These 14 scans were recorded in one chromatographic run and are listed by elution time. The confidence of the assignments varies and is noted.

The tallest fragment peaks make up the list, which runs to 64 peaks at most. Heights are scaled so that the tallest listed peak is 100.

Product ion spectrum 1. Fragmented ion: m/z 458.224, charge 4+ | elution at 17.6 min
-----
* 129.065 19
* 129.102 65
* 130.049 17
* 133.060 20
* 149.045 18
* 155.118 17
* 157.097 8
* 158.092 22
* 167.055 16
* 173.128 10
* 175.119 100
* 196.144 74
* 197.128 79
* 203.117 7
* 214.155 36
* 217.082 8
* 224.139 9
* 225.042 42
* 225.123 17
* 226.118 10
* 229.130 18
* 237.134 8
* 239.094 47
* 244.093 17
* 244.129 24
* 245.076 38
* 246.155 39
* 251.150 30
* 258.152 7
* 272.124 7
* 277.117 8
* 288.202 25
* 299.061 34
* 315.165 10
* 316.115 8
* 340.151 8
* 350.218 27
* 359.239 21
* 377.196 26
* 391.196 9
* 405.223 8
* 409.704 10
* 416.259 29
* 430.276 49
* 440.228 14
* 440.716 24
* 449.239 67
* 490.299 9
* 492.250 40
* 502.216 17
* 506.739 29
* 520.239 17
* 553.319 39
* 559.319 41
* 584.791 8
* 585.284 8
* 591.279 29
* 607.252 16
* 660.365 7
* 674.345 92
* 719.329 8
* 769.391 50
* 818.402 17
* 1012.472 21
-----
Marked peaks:
* 175.119 = y1
* 288.202 = y2
* 416.259 = y3
* 553.319 = y4
* 769.391 = y6
* 1012.472 = y8
* 506.739 = y8²⁺
* 584.791 = y10²⁺
* 244.129 = b2
* 391.196 = b3
* 520.239 = b4
* 591.279 = b5
* 719.329 = b7
* 818.402 = b8
* 409.704 = b8²⁺
* 158.092 = y1-NH3
* 440.228 = y7-H2O²⁺
* 440.716 = y7-NH3²⁺
* 226.118 = b2-H2O
* 272.124 = int(EAA)
Proposed sequence: KDFEAAGVDQSEHQIR
Match confidence: very strong
Runners-up: none

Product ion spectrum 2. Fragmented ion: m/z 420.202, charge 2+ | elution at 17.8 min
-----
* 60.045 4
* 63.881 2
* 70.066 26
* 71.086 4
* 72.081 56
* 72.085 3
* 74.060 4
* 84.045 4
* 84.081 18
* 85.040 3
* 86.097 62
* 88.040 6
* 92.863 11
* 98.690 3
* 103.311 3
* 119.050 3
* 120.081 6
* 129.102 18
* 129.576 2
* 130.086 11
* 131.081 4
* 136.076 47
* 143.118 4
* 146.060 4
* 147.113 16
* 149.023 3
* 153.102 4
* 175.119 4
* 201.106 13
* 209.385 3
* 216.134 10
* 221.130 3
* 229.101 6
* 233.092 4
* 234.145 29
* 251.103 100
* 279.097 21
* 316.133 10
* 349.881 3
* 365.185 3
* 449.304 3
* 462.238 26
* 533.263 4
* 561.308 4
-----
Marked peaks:
* 147.113 = y1
* 234.145 = y2
* 365.185 = y3
* 462.238 = y4
* 561.308 = y5
* 279.097 = b2
* 129.102 = y1-H2O
* 130.086 = y1-NH3
* 216.134 = y2-H2O
* 88.040 = a1
* 251.103 = a2
* 201.106 = int(PM-CO)
* 229.101 = int(PM)
* 316.133 = int(PMS)
* 60.045 = S immonium
* 70.066 = P immonium
* 72.081 = V immonium
* 84.081 = K-NH3 immonium
* 136.076 = Y immonium
Proposed sequence: DYVPMSK
Match confidence: very strong
Runners-up: none

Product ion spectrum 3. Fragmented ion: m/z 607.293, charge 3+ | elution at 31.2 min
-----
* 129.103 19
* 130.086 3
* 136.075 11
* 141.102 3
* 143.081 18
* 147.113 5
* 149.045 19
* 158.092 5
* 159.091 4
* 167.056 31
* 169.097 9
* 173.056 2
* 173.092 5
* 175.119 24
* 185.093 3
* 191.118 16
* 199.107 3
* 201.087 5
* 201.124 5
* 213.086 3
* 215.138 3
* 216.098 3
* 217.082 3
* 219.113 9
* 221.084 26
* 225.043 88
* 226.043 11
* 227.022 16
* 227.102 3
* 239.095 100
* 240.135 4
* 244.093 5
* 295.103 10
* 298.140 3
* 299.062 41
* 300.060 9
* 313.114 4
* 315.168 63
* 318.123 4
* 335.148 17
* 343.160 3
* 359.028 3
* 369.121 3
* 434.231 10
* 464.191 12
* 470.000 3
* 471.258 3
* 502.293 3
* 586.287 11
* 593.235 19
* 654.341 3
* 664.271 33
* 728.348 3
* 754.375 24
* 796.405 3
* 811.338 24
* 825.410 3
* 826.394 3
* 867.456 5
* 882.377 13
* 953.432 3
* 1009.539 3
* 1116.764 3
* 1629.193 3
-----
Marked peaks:
* 175.119 = y1
* 335.148 = y2
* 464.191 = y3
* 593.235 = y4
* 664.271 = y5
* 811.338 = y6
* 882.377 = y7
* 143.081 = b2
* 343.160 = b4
* 471.258 = b5
* 586.287 = b6
* 754.375 = b8
* 867.456 = b9
* 434.231 = b9²⁺
* 1009.539 = b11
* 158.092 = y1-NH3
* 318.123 = y2-NH3
* 315.168 = a4
Proposed sequence: AAAEKDPALAAFAEEC[Carbamidomethyl]R
Match confidence: very strong
Runners-up: none

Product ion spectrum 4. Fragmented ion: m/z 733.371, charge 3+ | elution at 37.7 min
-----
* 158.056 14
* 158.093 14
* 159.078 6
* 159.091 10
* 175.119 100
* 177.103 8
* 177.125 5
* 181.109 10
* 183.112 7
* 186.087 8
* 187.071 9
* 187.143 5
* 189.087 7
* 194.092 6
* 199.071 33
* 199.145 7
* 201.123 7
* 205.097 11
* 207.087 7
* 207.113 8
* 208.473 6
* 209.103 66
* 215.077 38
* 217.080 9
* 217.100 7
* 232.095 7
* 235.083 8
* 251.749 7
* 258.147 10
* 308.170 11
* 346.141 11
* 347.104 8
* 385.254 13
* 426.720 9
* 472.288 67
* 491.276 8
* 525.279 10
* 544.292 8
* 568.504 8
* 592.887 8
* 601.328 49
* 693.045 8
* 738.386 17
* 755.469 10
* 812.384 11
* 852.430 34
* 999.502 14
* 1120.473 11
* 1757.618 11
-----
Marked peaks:
* 175.119 = y1
* 385.254 = y3
* 472.288 = y4
* 601.328 = y5
* 738.386 = y6
* 852.430 = y7
* 426.720 = y7²⁺
* 999.502 = y8
* 217.080 = b2
* 158.093 = y1-NH3
* 199.071 = b2-H2O
* 346.141 = b3-H2O
* 189.087 = a2
* 159.078 = int(AS)
* 177.103 = int(FG-CO)
* 181.109 = int(HA-CO)
* 205.097 = int(FG)
* 209.103 = int(HA)
* 308.170 = int(GLH)
Proposed sequence: ESFGLHASSGILFNHESPLR
Match confidence: strong
Runners-up: none

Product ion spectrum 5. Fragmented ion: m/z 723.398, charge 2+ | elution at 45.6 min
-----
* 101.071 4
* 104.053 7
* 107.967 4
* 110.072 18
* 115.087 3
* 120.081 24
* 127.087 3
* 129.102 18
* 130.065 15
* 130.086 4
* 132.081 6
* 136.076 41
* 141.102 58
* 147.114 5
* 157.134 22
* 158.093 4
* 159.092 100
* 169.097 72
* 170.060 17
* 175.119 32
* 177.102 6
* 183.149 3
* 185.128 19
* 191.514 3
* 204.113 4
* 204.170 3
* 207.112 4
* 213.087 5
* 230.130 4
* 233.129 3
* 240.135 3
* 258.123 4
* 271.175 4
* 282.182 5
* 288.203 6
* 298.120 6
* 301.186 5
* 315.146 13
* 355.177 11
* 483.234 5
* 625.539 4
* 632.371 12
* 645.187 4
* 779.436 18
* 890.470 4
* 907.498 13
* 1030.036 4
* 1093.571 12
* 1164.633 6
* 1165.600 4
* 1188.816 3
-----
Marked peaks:
* 175.119 = y1
* 288.203 = y2
* 632.371 = y6
* 779.436 = y7
* 907.498 = y8
* 1093.571 = y9
* 185.128 = b2
* 282.182 = b3
* 158.093 = y1-NH3
* 271.175 = y2-NH3
* 890.470 = y8-NH3
* 157.134 = a2
* 141.102 = int(AP-CO)
* 169.097 = int(AP)
* 230.130 = int(AW-CO)
* 240.135 = int(APA)
* 258.123 = int(AW)
* 315.146 = int(WQ)
* 355.177 = int(PAW)
* 483.234 = int(PAWQ)
* 101.071 = Q immonium
* 120.081 = F immonium
* 159.092 = W immonium
Proposed sequence: LAPAWQFSTGVLR
Match confidence: very strong
Runners-up: none

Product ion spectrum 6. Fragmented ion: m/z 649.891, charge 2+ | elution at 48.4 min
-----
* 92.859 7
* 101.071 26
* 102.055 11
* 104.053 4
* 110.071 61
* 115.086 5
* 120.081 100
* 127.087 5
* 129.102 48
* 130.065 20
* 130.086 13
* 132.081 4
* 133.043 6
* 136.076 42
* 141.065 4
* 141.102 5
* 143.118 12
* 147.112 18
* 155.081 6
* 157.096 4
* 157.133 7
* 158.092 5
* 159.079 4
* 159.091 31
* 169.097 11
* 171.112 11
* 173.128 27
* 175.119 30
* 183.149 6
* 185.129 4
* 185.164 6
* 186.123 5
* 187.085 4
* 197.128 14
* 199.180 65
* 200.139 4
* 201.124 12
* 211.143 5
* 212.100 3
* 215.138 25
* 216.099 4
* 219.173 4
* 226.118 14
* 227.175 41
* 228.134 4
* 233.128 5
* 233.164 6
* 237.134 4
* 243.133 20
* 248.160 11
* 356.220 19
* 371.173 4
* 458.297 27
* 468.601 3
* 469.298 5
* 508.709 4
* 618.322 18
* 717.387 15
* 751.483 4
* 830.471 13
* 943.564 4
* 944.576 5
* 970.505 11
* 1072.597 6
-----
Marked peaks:
* 147.112 = y1
* 248.160 = y2
* 458.297 = y4
* 618.322 = y5
* 717.387 = y6
* 830.471 = y7
* 943.564 = y8
* 1072.597 = y9
* 227.175 = b2
* 356.220 = b3
* 469.298 = b4
* 129.102 = y1-H2O
* 130.086 = y1-NH3
* 199.180 = a2
* 371.173 = int(C[Carbamidomethyl]PL)
* 102.055 = E immonium
* 133.043 = C(cam) immonium
Proposed sequence: LLEILVC[Carbamidomethyl]PLTK
Match confidence: very strong
Runners-up: none

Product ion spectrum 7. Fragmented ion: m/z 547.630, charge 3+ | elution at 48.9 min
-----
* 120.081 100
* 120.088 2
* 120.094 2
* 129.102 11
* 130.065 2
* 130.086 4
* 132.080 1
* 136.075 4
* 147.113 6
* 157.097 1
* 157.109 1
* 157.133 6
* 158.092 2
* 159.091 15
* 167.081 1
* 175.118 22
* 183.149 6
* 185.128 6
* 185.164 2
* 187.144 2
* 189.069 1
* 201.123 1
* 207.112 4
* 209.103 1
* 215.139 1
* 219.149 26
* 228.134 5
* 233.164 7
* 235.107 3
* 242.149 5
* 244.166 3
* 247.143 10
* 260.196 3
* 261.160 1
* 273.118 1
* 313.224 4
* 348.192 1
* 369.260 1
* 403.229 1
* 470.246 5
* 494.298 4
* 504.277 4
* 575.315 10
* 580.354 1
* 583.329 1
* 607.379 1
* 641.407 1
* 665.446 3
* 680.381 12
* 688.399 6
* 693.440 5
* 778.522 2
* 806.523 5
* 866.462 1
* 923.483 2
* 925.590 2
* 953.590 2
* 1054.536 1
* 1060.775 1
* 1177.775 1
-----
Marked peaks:
* 175.118 = y1
* 470.246 = y4
* 583.329 = y5
* 680.381 = y6
* 866.462 = y7
* 923.483 = y8
* 247.143 = b2
* 157.109 = y1-H2O
* 158.092 = y1-NH3
* 219.149 = a2
* 129.102 = int(GV-CO)
* 157.097 = int(GV)
* 157.133 = int(LA-CO)
* 185.128 = int(LA)
* 189.069 = int(MG)
* 209.103 = int(AH)
* 228.134 = int(AGV)
* 242.149 = int(LAG)
* 120.081 = F immonium
* 159.091 = W immonium
Proposed sequence: FVLAGVMGWPIAHSR
Match confidence: very strong
Runners-up: none

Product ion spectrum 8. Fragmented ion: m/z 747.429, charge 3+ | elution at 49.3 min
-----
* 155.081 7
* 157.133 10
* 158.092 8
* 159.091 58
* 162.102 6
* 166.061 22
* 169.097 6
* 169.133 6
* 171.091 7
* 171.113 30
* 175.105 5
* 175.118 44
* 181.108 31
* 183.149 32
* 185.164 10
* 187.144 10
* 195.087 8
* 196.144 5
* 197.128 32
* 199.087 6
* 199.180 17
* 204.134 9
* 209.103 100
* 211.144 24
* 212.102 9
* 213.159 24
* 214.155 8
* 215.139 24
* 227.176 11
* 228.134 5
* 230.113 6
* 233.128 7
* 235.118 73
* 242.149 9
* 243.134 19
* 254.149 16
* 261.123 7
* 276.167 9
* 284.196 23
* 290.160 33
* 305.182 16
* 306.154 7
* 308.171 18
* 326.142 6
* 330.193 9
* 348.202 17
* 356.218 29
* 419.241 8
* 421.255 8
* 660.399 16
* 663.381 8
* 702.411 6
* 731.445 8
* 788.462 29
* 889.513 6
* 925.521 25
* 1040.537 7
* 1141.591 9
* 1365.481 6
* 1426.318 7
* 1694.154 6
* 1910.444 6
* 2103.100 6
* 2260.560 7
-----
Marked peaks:
* 175.118 = y1
* 276.167 = y2
* 660.399 = y6
* 731.445 = y7
* 788.462 = y8
* 925.521 = y9
* 1040.537 = y10
* 1141.591 = y11
* 211.144 = b2
* 348.202 = b3
* 419.241 = b4
* 158.092 = y1-NH3
* 330.193 = b3-H2O
* 183.149 = a2
* 212.102 = int(AGT-H2O)
* 230.113 = int(AGT)
* 284.196 = int(AVL)
* 306.154 = int(PHA)
* 308.171 = int(HAV)
* 356.218 = int(LIE)
* 421.255 = int(HAVL)
Proposed sequence: LPHAVLIELLTDHGAGTLITR
Match confidence: very strong
Runners-up: none

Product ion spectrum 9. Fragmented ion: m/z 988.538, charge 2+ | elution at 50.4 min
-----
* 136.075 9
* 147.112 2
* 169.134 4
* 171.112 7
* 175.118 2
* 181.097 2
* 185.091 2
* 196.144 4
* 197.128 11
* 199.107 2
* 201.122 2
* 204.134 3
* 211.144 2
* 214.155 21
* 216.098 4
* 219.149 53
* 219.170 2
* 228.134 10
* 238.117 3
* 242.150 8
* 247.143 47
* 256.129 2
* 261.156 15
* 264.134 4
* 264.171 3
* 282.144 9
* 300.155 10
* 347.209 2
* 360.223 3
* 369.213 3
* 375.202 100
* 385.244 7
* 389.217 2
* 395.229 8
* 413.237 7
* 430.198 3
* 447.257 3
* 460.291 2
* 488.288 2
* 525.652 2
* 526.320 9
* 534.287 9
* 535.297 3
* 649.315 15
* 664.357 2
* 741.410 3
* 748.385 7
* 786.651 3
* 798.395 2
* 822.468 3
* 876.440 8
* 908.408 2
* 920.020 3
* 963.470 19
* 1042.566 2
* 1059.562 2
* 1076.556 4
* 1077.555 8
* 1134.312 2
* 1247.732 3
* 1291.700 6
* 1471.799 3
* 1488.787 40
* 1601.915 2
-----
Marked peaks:
* 147.112 = y1
* 204.134 = y2
* 261.156 = y3
* 360.223 = y4
* 447.257 = y5
* 534.287 = y6
* 649.315 = y7
* 748.385 = y8
* 876.440 = y9
* 963.470 = y10
* 1076.556 = y11
* 1488.787 = y15
* 247.143 = b2
* 375.202 = b3
* 488.288 = b4
* 219.149 = a2
* 347.209 = a3
* 460.291 = a4
* 171.112 = int(PT-CO)
* 181.097 = int(PT-H2O)
* 199.107 = int(PT)
* 201.122 = int(LS)
* 211.144 = int(IP)
* 214.155 = int(QI-CO)
* 216.098 = int(SQ)
* 228.134 = int(VQ)
* 242.150 = int(QI)
* 282.144 = int(PTT-H2O)
* 300.155 = int(PTT)
* 413.237 = int(IPTT)
* 526.320 = int(PTTLL)
Proposed sequence: FVQIPTTLLSQVDSSVGGK
Match confidence: very strong
Runners-up: none

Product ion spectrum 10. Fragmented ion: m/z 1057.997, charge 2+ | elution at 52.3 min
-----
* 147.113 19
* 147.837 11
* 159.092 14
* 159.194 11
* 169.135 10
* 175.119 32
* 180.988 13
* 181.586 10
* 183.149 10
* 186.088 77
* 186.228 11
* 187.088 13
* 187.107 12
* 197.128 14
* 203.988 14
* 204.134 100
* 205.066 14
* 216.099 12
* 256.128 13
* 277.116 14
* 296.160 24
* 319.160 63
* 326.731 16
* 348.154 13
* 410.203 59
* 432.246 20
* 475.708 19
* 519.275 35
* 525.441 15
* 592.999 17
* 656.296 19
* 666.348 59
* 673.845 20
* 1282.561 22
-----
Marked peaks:
* 147.113 = y1
* 204.134 = y2
* 319.160 = y3
* 432.246 = y4
* 519.275 = y5
* 666.348 = y6
* 296.160 = b3
* 410.203 = b4
* 187.107 = y2-NH3
* 197.128 = a2
* 186.088 = int(AN)
* 205.066 = int(M[Oxidation]G)
Proposed sequence: [Gln->pyro-Glu]-QLANYTQM[Oxidation]GGGVMVFSLDGK
Match confidence: moderate
Runners-up: [Gln->pyro-Glu]-QLANYTQMGGGVM[Oxidation]VFSLDGK (very weak)

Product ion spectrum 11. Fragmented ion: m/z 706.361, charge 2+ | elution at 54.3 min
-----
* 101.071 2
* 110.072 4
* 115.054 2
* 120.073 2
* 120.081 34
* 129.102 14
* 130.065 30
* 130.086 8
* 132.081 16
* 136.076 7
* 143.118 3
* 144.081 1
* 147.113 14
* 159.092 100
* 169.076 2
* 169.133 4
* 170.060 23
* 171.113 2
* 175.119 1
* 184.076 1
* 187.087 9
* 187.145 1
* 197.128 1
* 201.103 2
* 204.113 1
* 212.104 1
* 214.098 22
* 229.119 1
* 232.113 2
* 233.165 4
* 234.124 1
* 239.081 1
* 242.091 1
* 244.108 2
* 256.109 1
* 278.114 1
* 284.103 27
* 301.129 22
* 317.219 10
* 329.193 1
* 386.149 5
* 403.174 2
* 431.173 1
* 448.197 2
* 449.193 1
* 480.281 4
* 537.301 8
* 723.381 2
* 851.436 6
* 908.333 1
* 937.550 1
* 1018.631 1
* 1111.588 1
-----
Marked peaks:
* 147.113 = y1
* 317.219 = y3
* 480.281 = y4
* 537.301 = y5
* 723.381 = y6
* 851.436 = y8
* 1111.588 = y10
* 301.129 = b2
* 448.197 = b3
* 129.102 = y1-H2O
* 130.086 = y1-NH3
* 284.103 = b2-NH3
* 431.173 = b3-NH3
* 143.118 = int(LG-CO)
* 171.113 = int(LG)
* 244.108 = int(WG)
* 278.114 = int(GYG)
* 120.081 = F immonium
* 136.076 = Y immonium
* 159.092 = W immonium
Proposed sequence: WNFLGAWGYGLK
Match confidence: very strong
Runners-up: none

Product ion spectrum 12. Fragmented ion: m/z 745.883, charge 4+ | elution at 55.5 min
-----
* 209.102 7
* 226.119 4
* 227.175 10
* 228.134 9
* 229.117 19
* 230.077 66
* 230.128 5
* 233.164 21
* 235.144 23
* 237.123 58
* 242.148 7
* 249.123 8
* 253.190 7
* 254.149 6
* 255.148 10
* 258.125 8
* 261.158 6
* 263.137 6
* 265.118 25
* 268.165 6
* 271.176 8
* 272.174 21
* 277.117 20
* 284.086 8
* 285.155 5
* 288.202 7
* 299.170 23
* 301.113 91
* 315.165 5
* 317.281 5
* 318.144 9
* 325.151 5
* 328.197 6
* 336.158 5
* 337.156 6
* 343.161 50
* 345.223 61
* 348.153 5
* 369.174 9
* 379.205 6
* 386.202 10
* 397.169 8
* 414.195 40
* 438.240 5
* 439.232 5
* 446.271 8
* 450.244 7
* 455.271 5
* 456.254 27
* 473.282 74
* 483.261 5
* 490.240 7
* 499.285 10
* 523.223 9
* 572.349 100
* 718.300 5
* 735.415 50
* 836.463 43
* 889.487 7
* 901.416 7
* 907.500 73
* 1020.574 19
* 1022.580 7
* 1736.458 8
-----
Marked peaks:
* 288.202 = y2
* 345.223 = y3
* 473.282 = y4
* 572.349 = y5
* 735.415 = y6
* 836.463 = y7
* 907.500 = y8
* 1020.574 = y9
* 299.170 = b3
* 414.195 = b4
* 328.197 = y3-NH3
* 455.271 = y4-H2O
* 456.254 = y4-NH3
* 889.487 = y8-H2O
* 397.169 = b4-NH3
* 271.176 = a3
* 386.202 = a4
* 209.102 = int(HA)
* 228.134 = int(VQ)
* 229.117 = int(DL)
* 230.077 = int(ND)
* 230.128 = int(AW-CO)
* 233.164 = int(LF-CO)
* 235.144 = int(YV-CO)
* 237.123 = int(TY-CO)
* 242.148 = int(GLA)
* 249.123 = int(FE-CO)
* 258.125 = int(AW)
* 261.158 = int(LF)
* 263.137 = int(YV)
* 265.118 = int(TY)
* 277.117 = int(FE)
* 285.155 = int(VQG)
* 301.113 = int(AND)
* 343.161 = int(NDL)
* 348.153 = int(FEA)
* 379.205 = int(AHGL)
Proposed sequence: IANDLFEADQHAAHGLAWLATYVQGLR
Match confidence: strong
Runners-up: none

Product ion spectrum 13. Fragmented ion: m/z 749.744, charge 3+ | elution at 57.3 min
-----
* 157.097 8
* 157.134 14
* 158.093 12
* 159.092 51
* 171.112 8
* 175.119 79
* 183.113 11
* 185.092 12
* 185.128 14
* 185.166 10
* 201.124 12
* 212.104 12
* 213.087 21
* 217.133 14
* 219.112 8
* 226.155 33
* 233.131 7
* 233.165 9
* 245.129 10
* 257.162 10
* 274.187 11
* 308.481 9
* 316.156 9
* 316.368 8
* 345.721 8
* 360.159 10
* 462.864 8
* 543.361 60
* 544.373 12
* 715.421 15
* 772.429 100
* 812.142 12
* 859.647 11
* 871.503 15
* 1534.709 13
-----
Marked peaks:
* 175.119 = y1
* 274.187 = y2
* 543.361 = y5
* 715.421 = y7
* 772.429 = y8
* 871.503 = y9
* 213.087 = b2
* 360.159 = b3
* 158.093 = y1-NH3
* 257.162 = y2-NH3
* 185.092 = a2
* 157.097 = int(VG)
* 157.134 = int(AL-CO)
* 171.112 = int(LG)
* 185.128 = int(AL)
* 217.133 = int(PF-CO)
* 219.112 = int(FA)
* 226.155 = int(PK)
* 245.129 = int(PF)
Proposed sequence: DPFPKPSYLFALVGGDLGVVR
Match confidence: strong
Runners-up: none

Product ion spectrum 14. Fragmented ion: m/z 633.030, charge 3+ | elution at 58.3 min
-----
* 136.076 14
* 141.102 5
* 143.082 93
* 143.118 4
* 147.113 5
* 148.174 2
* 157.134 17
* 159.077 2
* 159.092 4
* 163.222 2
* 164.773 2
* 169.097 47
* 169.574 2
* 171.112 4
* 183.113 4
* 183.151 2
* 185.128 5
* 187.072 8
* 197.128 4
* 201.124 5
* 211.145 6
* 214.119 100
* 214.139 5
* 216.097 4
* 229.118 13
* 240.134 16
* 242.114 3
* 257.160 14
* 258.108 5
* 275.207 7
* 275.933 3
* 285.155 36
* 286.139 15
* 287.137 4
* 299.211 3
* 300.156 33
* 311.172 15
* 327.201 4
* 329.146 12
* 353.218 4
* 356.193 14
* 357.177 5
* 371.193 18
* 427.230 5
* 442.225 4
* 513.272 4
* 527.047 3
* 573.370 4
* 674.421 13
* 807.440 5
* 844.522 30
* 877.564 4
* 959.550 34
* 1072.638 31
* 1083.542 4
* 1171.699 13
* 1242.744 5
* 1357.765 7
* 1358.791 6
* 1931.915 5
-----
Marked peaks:
* 147.113 = y1
* 275.207 = y2
* 573.370 = y5
* 674.421 = y6
* 143.082 = b2
* 214.119 = b3
* 285.155 = b4
* 356.193 = b5
* 427.230 = b6
* 257.160 = a4
* 286.139 = int(AVD)
* 287.137 = int(TNA)
* 300.156 = int(LDA)
* 357.177 = int(AAVD)
Proposed sequence: AAAAAAVDAVLDAITNALKK
Match confidence: strong
Runners-up: none

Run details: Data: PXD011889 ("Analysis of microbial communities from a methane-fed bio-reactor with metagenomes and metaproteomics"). Microbial communities from a methane-fed bioreactor using selenate as the electron acceptor were studied to link community members to methane oxidation and selenate reduction. Metagenomes from biological replicates served as the protein database for metaproteomic detection of expressed proteins. Proteins were digested with trypsin. Instrument used: Q Exactive Plus. Fragmentation used: HCD.